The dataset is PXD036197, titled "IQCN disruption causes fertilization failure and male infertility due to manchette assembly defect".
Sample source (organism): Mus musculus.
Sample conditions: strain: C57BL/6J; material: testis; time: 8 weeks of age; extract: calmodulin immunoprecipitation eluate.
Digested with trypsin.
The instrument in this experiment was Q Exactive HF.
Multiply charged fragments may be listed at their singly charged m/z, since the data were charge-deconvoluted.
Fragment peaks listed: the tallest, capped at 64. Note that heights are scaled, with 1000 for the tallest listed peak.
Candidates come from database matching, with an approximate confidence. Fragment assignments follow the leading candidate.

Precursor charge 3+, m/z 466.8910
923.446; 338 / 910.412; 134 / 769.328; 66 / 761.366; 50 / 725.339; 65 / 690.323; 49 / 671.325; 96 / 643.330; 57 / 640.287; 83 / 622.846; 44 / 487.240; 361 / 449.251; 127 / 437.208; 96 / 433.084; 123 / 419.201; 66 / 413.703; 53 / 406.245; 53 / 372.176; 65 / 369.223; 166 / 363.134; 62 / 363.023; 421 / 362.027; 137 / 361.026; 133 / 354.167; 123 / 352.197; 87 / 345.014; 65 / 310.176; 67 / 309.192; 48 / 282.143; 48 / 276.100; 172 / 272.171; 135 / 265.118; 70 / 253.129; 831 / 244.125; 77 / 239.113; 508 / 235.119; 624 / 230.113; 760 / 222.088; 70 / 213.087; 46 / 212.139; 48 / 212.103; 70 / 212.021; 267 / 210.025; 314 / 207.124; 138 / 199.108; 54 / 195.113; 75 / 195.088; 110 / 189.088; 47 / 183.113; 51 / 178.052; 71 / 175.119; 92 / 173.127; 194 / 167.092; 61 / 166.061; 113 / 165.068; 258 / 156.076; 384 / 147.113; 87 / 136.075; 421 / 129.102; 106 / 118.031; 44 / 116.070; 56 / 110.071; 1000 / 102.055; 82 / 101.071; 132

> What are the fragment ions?
101.071 -> Q immonium; 110.071 -> H immonium; 156.076 -> y(1); 212.103 -> b(2)-CH4SO; 235.119 -> y(2)-H2O; 244.125 -> y(4)++; 253.129 -> y(2); 276.100 -> b(2); 354.167 -> y(6)-H2O++; 363.134 -> b(3); 372.176 -> y(3)-H2O; 413.703 -> y(7)++; 487.240 -> y(4); 671.325 -> int PTTHPH; 725.339 -> y(6); 923.446 -> y(8)

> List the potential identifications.
M[+15.9949]QSLPTTHPHPH (confidence 99%)